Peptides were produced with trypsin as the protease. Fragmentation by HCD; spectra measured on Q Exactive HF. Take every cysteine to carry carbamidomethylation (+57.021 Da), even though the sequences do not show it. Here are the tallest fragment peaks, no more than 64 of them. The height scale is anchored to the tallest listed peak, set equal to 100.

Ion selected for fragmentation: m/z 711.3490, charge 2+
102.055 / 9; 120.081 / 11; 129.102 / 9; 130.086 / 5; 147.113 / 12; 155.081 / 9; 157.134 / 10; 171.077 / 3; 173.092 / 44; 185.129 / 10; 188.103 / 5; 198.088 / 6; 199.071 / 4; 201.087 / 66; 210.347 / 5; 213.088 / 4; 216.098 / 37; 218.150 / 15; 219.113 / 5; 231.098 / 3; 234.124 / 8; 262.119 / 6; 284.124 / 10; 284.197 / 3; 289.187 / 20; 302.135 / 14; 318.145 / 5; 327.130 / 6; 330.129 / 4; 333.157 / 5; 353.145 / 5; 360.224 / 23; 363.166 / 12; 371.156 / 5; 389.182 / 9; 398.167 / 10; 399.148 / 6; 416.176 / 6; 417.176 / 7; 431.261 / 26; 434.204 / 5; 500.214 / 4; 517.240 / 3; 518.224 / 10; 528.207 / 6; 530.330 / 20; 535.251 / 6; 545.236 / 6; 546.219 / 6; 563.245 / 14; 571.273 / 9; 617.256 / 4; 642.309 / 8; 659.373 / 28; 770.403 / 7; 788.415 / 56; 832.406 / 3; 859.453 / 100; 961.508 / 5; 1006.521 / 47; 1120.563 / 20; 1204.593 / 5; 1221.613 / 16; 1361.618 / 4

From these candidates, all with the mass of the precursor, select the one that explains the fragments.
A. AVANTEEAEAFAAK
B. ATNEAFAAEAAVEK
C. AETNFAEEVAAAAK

Which one? C, AETNFAEEVAAAAK. Matched b and y ion counts: 3 for A, 5 for B and 16 for C.

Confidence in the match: high, 99%
Peaks accounted for: 102.055: E immonium; 120.081: F immonium; 129.102: y1-18; 130.086: y1-17; 147.113: y1; 173.092: a2; 188.103: internal TN-28; 198.088: internal TN-18; 201.087: b2; 213.088: internal ET-18; 216.098: internal TN; 218.150: y2; 219.113: internal FA; 231.098: internal ET; 234.124: internal NF-28; 262.119: internal NF; 284.124: b3-18; 289.187: y3; 302.135: b3; 330.129: internal AEE; 333.157: internal NFA; 360.224: y4; 363.166: internal TNF; 398.167: b4-18; 399.148: b4-17; 416.176: b4; 431.261: y5; 434.204: internal TNFA; 530.330: y6; 535.251: a5; 545.236: b5-18; 546.219: b5-17; 563.245: b5; 617.256: b6-17; 659.373: y7; 770.403: y8-18; 788.415: y8; 859.453: y9; 1006.521: y10; 1120.563: y11; 1204.593: y12-17; 1221.613: y12